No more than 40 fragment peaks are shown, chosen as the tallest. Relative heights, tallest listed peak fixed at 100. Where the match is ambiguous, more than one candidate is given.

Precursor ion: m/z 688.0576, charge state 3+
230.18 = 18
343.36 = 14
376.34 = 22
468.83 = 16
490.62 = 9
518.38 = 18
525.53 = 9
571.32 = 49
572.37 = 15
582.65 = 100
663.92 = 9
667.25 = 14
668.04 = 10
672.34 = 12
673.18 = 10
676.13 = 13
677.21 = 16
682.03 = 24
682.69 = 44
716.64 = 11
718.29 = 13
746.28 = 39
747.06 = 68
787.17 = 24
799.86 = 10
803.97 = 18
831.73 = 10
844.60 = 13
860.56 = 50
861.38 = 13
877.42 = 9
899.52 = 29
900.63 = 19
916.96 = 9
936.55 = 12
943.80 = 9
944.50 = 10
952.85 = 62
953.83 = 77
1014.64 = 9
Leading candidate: [TMT6plex]-ILDVNDNIPVVENK[TMT6plex] with a sodium ion in place of a proton (+21.982 Da) (unlocalised)
Match probability: 0.90
Species: Homo sapiens
Fragment matches:
mz,ion
376.34,y1
936.55,y6
468.83,y6++
525.53,y7++
582.65,y8++
746.28,y11++
803.97,y12++
860.56,y13++
343.36,b1
571.32,b3
899.52,b6
787.17,b12++
572.37,b3 M+1
900.63,b6 M+1

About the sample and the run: In terms of species, the sample is from Homo sapiens. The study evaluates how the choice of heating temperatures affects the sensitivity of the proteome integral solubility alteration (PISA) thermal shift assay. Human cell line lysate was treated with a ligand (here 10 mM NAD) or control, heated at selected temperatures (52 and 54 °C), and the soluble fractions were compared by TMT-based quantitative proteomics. The sample: material: cell line lysate. Enzyme used for proteolysis: trypsin. Spectra were acquired by CID fragmentation; the instrument was Orbitrap Fusion. Fragment m/z values are accurate only to about 0.5.